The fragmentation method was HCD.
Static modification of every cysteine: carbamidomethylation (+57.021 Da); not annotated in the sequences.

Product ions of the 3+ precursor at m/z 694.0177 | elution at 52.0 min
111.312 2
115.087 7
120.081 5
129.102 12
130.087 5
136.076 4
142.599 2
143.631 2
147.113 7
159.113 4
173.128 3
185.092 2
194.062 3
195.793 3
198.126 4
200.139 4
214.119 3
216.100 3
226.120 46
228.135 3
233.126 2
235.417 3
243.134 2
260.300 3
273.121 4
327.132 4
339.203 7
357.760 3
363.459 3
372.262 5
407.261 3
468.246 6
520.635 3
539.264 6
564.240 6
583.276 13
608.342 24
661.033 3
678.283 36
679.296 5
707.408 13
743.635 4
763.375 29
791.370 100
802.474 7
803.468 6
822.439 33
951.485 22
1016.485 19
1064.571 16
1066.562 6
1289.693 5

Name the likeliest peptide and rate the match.
YREDNIPQLEDVSNFLK (0.99)

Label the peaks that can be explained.
m/z 147.113: y1
m/z 407.261: y3
m/z 608.342: y5
m/z 707.408: y6
m/z 822.439: y7
m/z 951.485: y8
m/z 1064.571: y9
m/z 1289.693: y11
m/z 564.240: b4
m/z 678.283: b5
m/z 791.370: b6
m/z 1016.485: b8
m/z 129.102: y1-H2O
m/z 130.087: y1-NH3
m/z 763.375: a6
m/z 198.126: int(PQ-CO)
m/z 200.139: int(NI-CO)
m/z 226.120: int(PQ)
m/z 228.135: int(NI)
m/z 243.134: int(LE)
m/z 339.203: int(IPQ)
m/z 468.246: int(PQLE)
m/z 583.276: int(PQLED)
m/z 120.081: immonium F
m/z 136.076: immonium Y

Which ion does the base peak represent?
Identity of m/z 791.370: b6 - the first 6 residues (YREDNI), charge 1+.